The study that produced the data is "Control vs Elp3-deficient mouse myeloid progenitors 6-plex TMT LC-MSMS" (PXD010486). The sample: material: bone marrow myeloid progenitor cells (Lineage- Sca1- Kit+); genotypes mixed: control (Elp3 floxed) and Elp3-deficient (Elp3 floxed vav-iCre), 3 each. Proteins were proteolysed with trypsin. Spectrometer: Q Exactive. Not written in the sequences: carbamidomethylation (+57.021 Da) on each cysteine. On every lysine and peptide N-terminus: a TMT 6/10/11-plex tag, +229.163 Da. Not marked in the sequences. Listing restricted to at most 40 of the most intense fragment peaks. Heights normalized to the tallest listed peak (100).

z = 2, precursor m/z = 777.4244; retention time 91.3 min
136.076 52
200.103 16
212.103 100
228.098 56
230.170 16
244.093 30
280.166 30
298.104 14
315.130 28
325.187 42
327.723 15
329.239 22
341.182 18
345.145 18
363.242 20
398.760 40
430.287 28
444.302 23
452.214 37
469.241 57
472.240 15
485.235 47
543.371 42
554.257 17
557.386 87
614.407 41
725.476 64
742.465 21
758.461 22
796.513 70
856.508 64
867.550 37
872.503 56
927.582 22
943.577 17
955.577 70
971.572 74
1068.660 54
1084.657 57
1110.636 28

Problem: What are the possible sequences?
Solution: TILPAAAQDVYY (prob. 99%)

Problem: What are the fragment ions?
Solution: y2 at 345.15 | b2 at 444.30 | b3 at 557.39 | b5 at 725.48 | b6 at 796.51 | b7 at 867.55 | b9 at 1110.64 | internal AQD at 315.13 | internal PAAAQD at 554.26 | Y immonium at 136.08 | whole tag at 230.17

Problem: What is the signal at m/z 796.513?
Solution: m/z 796.513: b6, the first 6 residues (TILPAA), charge 1+.

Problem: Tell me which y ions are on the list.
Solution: y2.